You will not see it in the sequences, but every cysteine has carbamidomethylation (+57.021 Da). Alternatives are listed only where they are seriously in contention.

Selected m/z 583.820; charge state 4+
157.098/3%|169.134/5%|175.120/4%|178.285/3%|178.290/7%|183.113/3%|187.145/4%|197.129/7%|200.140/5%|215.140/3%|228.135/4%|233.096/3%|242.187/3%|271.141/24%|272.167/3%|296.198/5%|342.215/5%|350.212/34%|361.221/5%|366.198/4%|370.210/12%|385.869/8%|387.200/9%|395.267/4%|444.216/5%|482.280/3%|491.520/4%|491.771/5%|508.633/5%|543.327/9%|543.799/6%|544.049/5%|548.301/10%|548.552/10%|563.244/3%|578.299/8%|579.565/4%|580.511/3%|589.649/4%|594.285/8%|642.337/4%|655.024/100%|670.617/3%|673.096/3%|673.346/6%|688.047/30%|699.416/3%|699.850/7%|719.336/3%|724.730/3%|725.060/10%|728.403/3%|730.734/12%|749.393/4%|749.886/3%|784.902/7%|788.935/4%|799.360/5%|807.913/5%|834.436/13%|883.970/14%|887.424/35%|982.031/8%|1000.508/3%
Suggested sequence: AAQVPVVVAVN(+0.98)KIDKPEADPDR (high)
Formula: C102H170N28O34
Calculated mass: 2331.2434 Da
Matched intensity: 57%
From protein: Translation initiation factor IF-2 (infB, P0A706)
Protein positions: 488-509
Residues the ladder does not order: P5-V6, A9-V10, K12-K15, P16-D19, P20-D21
Assignments: 655.02 is y18(3+) | 688.05 is y19(3+) | 271.14 is b3 | 883.97 is y16(2+) | 834.44 is y15(2+) | 730.73 is y20(3+) | 370.21 is b4 | 548.55 is y20(4+) isotope | 548.30 is y20(4+) | 387.20 is y3 | 982.03 is y18(2+) | 784.90 is y14(2+) | 699.85 is y12(2+) | 197.13 is int. VP | 169.13 is int. VP-28 | 799.36 is y7 | 296.20 is int. VPV | 200.14 is int. QV-28 | 342.22 is a4 | 589.65 is y16(3+) | 175.12 is y1 | 395.27 is int. VPVV | 642.34 is y11(2+) | 228.14 is int. QV | 579.57 is parent-17(4+) | 242.19 is int. KI

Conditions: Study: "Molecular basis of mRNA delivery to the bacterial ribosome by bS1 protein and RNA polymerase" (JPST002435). The sample material stems from Escherichia coli. Sample details: fraction: peptide SEC fraction 8. Digestion: trypsin. Spectra were recorded on Orbitrap Fusion Lumos using HCD fragmentation.